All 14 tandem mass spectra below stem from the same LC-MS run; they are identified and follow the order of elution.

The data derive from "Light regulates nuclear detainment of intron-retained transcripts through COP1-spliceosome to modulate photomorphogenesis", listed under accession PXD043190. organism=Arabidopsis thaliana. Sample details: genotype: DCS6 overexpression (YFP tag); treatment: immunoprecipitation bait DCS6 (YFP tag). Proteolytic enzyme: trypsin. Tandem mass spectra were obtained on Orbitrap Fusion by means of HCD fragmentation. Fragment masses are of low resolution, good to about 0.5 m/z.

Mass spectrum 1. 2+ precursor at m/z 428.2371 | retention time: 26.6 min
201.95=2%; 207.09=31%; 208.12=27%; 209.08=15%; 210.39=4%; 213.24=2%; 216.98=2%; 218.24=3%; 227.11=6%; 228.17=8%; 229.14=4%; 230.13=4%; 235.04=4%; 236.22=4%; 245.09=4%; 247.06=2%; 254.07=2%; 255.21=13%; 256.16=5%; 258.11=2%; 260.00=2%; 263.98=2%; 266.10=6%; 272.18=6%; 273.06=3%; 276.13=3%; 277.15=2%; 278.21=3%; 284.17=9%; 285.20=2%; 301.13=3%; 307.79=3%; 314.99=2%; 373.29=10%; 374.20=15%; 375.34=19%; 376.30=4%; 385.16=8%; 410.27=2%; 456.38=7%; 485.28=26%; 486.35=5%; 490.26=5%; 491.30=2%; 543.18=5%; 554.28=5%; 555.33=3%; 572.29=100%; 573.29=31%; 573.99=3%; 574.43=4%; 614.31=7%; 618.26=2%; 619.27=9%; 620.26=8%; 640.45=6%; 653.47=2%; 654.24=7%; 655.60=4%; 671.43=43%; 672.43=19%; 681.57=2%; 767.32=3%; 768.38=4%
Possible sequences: {"SPVSGGVPR": "very strong"}
Residues whose order the peaks leave open: S4-V7, P8-R9
Ions assigned: 255.21: y2-NH3; 266.10: b3-H2O; 272.18: y2; 284.17: b3; 485.28: y5 or b6; 554.28: y6-H2O; 572.29: y6; 573.29: y6 M+1; 671.43: y7; 672.43: y7 M+1; 768.38: y8

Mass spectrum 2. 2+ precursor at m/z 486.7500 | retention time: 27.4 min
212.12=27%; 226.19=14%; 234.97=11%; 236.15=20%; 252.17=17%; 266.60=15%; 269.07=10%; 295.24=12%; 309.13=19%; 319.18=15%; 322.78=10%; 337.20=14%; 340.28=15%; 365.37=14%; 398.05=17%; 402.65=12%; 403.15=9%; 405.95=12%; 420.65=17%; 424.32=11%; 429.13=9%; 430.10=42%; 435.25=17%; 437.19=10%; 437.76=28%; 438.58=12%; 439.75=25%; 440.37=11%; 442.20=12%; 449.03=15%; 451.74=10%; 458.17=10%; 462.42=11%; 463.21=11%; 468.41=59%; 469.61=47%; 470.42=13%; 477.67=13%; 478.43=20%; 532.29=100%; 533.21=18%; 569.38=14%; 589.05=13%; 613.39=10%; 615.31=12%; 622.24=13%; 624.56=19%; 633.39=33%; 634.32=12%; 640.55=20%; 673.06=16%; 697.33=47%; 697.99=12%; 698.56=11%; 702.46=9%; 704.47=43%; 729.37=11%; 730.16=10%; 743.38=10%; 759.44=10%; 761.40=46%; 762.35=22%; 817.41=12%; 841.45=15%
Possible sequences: {"NPGATPM(ox)IR": "very strong"}
Residues whose order the peaks leave open: M7-R9
Ions assigned: 212.12: b2; 252.17: b3-NH3; 269.07: b3; 430.10: y8++; 435.25: y3; 477.67: prec-H2O++; 532.29: y4; 533.21: y4 M+1; 615.31: y5-H2O; 633.39: y5; 634.32: y5 M+1; 704.47: y6; 743.38: y7-H2O; 761.40: y7; 762.35: y7 M+1; 841.45: y8-NH3

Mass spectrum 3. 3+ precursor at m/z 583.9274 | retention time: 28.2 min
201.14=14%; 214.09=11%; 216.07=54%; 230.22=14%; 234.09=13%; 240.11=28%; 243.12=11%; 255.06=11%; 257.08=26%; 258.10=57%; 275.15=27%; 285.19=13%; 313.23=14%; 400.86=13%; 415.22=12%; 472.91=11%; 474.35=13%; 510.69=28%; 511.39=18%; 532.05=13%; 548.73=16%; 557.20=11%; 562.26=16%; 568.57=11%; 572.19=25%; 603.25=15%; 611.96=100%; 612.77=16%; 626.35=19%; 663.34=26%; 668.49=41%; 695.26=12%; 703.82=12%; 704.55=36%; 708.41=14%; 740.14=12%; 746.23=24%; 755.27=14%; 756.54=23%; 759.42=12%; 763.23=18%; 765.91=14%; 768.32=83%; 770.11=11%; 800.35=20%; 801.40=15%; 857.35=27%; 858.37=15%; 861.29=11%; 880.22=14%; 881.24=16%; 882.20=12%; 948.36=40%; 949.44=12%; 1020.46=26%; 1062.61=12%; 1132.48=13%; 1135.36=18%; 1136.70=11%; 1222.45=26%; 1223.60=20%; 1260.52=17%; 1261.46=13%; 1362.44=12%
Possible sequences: {"NTGAALSDYGHGESDQK": "very strong"}
Residues whose order the peaks leave open: N1-T2, G3-A4, G12-D15, Q16-K17
Ions assigned: 216.07: b2; 255.06: b3-H2O; 258.10: y2-NH3; 275.15: y2; 400.86: y7++; 415.22: b5; 510.69: y9++; 611.96: y11++; 663.34: y6; 668.49: y12++; 703.82: y13++; 768.32: y15++; 800.35: y7; 857.35: y8; 858.37: y8 M+1; 1020.46: y9; 1135.36: y10; 1222.45: y11; 1223.60: y11 M+1

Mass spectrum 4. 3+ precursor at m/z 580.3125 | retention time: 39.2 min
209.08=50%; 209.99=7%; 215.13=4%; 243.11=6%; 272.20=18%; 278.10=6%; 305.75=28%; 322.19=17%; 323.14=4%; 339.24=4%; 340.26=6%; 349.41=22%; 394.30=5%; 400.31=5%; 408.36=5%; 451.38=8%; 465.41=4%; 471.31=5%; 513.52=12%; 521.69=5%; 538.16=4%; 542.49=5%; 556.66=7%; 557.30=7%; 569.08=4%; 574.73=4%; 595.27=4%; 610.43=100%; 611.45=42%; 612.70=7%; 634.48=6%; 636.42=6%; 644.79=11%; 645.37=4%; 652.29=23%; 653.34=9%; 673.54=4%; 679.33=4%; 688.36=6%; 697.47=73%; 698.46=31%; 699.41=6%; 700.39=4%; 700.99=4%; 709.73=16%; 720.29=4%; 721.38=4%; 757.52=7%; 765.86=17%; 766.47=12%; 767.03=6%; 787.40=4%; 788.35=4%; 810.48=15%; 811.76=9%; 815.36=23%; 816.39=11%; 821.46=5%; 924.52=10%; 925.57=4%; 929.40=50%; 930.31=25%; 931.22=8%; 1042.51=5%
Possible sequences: {"AHLESGGYNISPLKPR": "very strong"}
Residues whose order the peaks leave open: A1-H2, P12-L13, P15-R16
Ions assigned: 209.08: b2; 272.20: y2; 305.75: y5++; 322.19: b3; 349.41: y6++; 400.31: y3; 408.36: b8++; 513.52: y4 or b10-NH3++; 538.16: b5; 595.27: b6; 610.43: y5; 611.45: y5 M+1; 644.79: y12++; 652.29: b7; 653.34: b7 M+1; 697.47: y6; 698.46: y6 M+1; 709.73: y13++; 765.86: y14++; 810.48: y7; 815.36: b8; 816.39: b8 M+1; 924.52: y8; 925.57: y8 M+1; 929.40: b9; 930.31: b9 M+1; 1042.51: b10

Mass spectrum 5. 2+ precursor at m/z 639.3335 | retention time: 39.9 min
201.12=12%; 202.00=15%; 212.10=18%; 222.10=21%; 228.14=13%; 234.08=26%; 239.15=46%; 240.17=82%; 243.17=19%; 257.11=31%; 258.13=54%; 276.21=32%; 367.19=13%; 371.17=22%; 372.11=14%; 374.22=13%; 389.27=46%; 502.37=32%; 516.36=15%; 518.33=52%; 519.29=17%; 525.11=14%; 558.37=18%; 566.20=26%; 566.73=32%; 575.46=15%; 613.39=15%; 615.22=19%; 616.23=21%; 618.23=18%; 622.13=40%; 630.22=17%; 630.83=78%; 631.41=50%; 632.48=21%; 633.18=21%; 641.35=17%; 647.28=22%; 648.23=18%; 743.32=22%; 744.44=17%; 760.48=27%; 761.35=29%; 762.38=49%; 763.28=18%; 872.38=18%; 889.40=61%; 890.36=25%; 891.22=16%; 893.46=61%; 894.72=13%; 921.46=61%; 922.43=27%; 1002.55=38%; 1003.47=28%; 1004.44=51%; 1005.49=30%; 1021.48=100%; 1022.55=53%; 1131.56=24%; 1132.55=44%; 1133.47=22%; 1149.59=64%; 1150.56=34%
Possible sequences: {"KQQMMIELEK": "very strong"}
Residues whose order the peaks leave open: none
Ions assigned: 239.15: b2-H2O; 240.17: b2-NH3; 257.11: b2; 276.21: y2; 367.19: b3-H2O; 389.27: y3; 516.36: b4; 518.33: y4; 519.29: y4 M+1; 575.46: y9++; 613.39: y5-H2O; 631.41: y5; 632.48: y5 M+1; 647.28: b5; 743.32: b6-NH3; 760.48: b6; 762.38: y6; 763.28: y6 M+1; 872.38: b7-NH3; 889.40: b7; 890.36: b7 M+1; 893.46: y7; 1002.55: b8; 1021.48: y8; 1022.55: y8 M+1; 1131.56: b9; 1149.59: y9; 1150.56: y9 M+1

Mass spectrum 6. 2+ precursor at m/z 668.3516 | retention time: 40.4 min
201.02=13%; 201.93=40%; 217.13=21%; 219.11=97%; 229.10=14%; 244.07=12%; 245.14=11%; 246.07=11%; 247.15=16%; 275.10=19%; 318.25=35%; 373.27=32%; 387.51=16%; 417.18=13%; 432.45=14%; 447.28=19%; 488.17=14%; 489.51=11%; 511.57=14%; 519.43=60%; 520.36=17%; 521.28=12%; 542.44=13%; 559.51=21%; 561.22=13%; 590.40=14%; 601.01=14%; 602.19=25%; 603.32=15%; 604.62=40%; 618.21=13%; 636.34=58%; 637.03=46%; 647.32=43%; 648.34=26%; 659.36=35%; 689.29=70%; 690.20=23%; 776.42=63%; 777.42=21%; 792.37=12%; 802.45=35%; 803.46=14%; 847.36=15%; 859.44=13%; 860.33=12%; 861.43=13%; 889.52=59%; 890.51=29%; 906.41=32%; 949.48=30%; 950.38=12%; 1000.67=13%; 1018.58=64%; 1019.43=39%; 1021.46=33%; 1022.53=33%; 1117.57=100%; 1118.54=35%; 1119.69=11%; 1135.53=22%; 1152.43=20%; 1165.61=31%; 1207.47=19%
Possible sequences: {"AM(ox)VELEGAPFKK": "very strong"}
Residues whose order the peaks leave open: A1-M2, P9-F10
Ions assigned: 201.02: b2-H2O; 219.11: b2; 275.10: y2; 318.25: b3; 447.28: b4; 519.43: y4; 520.36: y4 M+1; 559.51: y10++; 590.40: y5; 647.32: y6; 659.36: prec-H2O++; 689.29: b6; 690.20: b6 M+1; 776.42: y7; 777.42: y7 M+1; 889.52: y8; 890.51: y8 M+1; 1018.58: y9; 1019.43: y9 M+1; 1117.57: y10; 1118.54: y10 M+1

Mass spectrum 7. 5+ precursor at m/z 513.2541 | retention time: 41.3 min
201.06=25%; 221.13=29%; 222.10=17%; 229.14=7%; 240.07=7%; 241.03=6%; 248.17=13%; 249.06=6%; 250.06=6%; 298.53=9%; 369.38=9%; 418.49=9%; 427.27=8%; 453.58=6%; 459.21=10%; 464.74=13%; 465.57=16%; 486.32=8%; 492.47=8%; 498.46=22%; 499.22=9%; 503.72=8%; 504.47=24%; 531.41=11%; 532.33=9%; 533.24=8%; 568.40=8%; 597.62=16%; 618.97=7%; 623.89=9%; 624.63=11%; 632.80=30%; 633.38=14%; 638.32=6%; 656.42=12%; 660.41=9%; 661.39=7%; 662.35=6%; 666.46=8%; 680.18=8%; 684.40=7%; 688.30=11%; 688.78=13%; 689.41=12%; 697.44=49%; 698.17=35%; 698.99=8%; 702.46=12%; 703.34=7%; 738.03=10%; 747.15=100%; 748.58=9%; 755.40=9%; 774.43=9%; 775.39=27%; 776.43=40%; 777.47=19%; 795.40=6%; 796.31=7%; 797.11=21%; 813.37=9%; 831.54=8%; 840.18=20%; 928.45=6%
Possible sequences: {"AEEKPTVESVVEEETKDREETK": "very strong"}
Residues whose order the peaks leave open: A1-E2, E3-T6, E14-T15, K16-E20, T21-K22
Ions assigned: 201.06: b2; 248.17: y2; 453.58: y7++; 465.57: y11+++; 486.32: b9++; 498.46: y12+++; 568.40: y9++; 632.80: y10++; 638.32: b6-H2O; 656.42: b6; 697.44: y11++; 747.15: y12++; 755.40: b7; 796.31: y13++; 840.18: y14++

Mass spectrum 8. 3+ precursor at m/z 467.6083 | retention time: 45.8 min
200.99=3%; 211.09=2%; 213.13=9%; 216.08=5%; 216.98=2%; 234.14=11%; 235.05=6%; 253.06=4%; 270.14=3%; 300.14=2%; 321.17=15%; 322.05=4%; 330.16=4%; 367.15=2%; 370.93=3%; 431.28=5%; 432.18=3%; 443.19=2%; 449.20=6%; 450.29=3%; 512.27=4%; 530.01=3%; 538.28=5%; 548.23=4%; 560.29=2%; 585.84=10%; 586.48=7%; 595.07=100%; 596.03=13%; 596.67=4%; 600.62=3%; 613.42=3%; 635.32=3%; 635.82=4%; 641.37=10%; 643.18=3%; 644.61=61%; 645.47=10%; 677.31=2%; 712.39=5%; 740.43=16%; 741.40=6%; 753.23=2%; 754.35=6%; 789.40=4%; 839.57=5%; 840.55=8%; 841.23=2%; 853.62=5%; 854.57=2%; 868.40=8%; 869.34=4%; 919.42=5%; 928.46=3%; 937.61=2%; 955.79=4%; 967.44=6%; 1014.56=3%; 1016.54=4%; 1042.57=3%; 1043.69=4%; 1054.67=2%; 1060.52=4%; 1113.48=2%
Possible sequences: {"LVLRLEEVQSSK": "very strong"}
Residues whose order the peaks leave open: L5-E6, S11-K12
Ions assigned: 213.13: b2; 234.14: y2; 321.17: y3; 449.20: y4; 538.28: y9++; 548.23: y5; 585.84: y10-H2O++; 595.07: y10++; 644.61: y11++; 677.31: y6; 853.62: b7; 854.57: b7 M+1; 919.42: y8

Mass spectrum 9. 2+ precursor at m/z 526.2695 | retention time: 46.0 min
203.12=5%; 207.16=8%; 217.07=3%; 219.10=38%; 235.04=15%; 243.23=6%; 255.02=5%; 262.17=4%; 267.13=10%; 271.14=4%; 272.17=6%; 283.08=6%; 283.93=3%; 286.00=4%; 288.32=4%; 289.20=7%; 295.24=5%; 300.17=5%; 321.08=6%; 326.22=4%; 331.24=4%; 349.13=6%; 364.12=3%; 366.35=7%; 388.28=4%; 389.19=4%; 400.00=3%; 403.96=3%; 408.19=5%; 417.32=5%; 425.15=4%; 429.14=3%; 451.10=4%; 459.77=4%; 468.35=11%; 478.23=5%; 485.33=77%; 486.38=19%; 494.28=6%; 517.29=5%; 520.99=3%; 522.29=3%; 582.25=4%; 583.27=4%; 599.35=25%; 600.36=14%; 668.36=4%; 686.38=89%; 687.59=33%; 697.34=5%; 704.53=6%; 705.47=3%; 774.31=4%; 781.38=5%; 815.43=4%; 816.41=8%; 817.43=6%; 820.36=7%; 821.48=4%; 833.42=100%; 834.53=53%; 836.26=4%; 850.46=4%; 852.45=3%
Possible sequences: {"AFFSNPVNR": "very strong"}
Residues whose order the peaks leave open: A1-F2, N8-R9
Ions assigned: 219.10: b2; 271.14: y2-H2O; 272.17: y2-NH3; 289.20: y2; 388.28: y3; 468.35: y4-NH3; 485.33: y4; 486.38: y4 M+1; 599.35: y5; 668.36: y6-H2O; 686.38: y6; 815.43: y7-H2O; 816.41: y7-NH3; 833.42: y7; 834.53: y7 M+1

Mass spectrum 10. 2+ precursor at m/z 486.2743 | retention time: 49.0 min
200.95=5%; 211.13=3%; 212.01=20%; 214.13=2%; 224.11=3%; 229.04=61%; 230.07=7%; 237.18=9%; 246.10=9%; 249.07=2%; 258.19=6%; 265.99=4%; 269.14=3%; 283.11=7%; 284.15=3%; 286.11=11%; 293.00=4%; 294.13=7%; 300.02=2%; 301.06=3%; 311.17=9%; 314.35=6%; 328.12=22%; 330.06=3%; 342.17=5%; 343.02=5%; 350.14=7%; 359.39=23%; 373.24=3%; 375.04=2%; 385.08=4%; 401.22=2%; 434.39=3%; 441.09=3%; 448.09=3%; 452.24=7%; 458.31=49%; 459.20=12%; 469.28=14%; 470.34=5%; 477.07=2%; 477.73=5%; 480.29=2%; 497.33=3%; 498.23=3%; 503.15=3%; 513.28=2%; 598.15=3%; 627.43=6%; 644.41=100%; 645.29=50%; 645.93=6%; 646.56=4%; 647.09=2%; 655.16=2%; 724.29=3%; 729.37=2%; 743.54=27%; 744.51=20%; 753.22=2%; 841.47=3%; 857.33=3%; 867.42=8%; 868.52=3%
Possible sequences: {"NNVWVIAR": "very strong"}
Residues whose order the peaks leave open: A7-R8
Ions assigned: 211.13: b2-H2O; 212.01: b2-NH3; 229.04: b2; 246.10: y2; 311.17: b3-NH3; 328.12: b3; 342.17: y3-NH3; 359.39: y3; 458.31: y4; 459.20: y4 M+1; 644.41: y5; 645.29: y5 M+1; 743.54: y6

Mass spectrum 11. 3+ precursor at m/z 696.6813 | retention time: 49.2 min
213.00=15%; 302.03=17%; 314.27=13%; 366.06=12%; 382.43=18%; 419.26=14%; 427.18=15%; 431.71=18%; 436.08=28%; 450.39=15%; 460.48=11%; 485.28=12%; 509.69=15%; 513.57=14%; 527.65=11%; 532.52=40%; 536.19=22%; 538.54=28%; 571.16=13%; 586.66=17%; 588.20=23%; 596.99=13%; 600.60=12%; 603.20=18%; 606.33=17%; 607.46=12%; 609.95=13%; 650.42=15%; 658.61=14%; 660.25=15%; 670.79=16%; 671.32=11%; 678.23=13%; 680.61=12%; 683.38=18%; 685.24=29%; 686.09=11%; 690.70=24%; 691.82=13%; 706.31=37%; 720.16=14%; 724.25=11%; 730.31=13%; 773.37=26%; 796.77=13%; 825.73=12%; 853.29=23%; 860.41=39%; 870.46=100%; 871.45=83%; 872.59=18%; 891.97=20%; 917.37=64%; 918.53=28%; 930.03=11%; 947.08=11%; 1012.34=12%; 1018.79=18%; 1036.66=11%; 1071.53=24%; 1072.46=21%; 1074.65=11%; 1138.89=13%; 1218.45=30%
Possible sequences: {"RSSGGM(ox)GGPGGPGFPLQIGQSK": "very strong"}
Residues whose order the peaks leave open: R1-G8, P9-G10, G19-K22
Ions assigned: 419.26: y4; 427.18: b5-H2O; 450.39: b11-H2O++; 532.52: y5; 536.19: b13++; 586.66: y11++; 609.95: b14++; 658.61: b15++; 660.25: y6; 690.70: prec-H2O+++; 706.31: b8; 773.37: y7; 860.41: b10; 870.46: y8; 917.37: b11; 918.53: b11 M+1; 1071.53: b13; 1072.46: b13 M+1; 1074.65: y10; 1218.45: b14

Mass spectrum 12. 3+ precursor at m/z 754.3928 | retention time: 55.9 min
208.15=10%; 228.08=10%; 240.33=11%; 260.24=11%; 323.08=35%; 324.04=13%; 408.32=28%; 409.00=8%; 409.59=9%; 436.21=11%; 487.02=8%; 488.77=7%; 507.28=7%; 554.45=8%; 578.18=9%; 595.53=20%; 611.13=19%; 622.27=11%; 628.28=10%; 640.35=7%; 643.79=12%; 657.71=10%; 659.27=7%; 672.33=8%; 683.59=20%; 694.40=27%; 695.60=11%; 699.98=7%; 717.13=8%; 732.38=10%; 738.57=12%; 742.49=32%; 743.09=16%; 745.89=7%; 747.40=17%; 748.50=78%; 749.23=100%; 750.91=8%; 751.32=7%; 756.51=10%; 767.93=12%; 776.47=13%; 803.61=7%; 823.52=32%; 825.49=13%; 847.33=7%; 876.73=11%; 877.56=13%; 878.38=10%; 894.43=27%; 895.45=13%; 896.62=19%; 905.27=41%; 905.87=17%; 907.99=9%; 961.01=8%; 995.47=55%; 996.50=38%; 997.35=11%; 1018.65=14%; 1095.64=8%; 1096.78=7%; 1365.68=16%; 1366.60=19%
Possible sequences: {"QPNIGEEKPSSVTAEVTFSIK": "very strong"}
Residues whose order the peaks leave open: Q1-P2, N3-I4, P9-V12, T17-S19, I20-K21
Ions assigned: 208.15: b2-H2O; 260.24: y2; 323.08: b3-NH3; 436.21: b4-NH3; 595.53: y5; 622.27: b6-NH3; 683.59: y13++; 694.40: y6; 738.57: y14-H2O++; 747.40: y14++; 748.50: prec-H2O+++; 751.32: b7-NH3; 823.52: y7; 876.73: y16++; 894.43: y8; 895.45: y8 M+1; 896.62: b8 or y17-NH3++; 905.27: y17++; 995.47: y9; 996.50: y9 M+1; 1018.65: y19++; 1365.68: y13

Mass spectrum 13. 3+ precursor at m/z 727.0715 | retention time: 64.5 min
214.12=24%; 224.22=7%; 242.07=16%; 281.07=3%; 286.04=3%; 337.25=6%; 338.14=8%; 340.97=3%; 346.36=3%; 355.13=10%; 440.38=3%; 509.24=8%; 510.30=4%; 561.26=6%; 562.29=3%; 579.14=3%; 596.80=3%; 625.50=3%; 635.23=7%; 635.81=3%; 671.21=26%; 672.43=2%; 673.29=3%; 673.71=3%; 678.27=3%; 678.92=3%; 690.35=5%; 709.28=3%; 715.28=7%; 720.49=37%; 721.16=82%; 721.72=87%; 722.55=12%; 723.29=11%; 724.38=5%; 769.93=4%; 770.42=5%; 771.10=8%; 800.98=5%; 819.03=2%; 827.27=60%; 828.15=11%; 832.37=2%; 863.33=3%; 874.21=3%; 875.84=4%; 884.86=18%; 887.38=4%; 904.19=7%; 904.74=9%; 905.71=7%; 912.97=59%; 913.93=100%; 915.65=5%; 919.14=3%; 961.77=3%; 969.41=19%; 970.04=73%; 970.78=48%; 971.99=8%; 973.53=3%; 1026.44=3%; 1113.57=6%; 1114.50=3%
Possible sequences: {"QLIGDNVVARPQVVEVVMGR": "very strong"}
Residues whose order the peaks leave open: Q1-L2, A9-R10, P11-V14, V16-R20
Ions assigned: 214.12: a2 or y2-H2O; 224.22: b2-H2O; 242.07: b2; 337.25: b3-H2O; 338.14: b3-NH3; 355.13: b3; 561.26: y5; 562.29: y5 M+1; 671.21: y12++; 673.29: y6-NH3; 690.35: y6; 720.49: y13++; 721.16: prec-H2O+++; 723.29: b7-NH3; 724.38: b7-NH3 M+1; 769.93: y14++; 827.27: y15++; 884.86: y16++; 912.97: y17++; 969.41: y18++; 1113.57: y10; 1114.50: y10 M+1

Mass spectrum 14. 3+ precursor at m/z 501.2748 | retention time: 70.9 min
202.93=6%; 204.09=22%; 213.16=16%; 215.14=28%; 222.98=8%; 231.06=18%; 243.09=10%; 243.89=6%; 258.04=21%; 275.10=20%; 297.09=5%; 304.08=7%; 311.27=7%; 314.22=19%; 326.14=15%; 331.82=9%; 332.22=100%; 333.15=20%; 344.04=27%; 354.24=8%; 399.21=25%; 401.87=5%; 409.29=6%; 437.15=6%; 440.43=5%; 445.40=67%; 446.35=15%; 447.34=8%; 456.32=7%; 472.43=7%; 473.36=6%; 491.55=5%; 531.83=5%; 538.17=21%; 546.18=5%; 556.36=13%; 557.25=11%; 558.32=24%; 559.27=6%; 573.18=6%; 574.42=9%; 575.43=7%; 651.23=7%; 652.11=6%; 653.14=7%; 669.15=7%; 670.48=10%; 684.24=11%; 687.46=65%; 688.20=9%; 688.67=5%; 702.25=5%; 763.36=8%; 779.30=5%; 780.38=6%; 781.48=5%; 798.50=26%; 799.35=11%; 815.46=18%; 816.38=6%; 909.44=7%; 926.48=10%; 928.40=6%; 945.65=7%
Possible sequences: {"ELTETLQEIIGAGK": "very strong"}
Residues whose order the peaks leave open: E1-L2, T3-T5, L6-E8, G13-K14
Ions assigned: 204.09: y2; 215.14: a2; 243.09: b2; 275.10: y3; 314.22: y4-H2O; 326.14: b3-H2O; 332.22: y4; 399.21: b7-H2O++ or y8-H2O++; 445.40: y5; 446.35: y5 M+1; 556.36: b5-H2O; 558.32: y6; 559.27: y6 M+1; 574.42: b5; 687.46: y7 or b6; 815.46: y8 or b7; 926.48: b8-H2O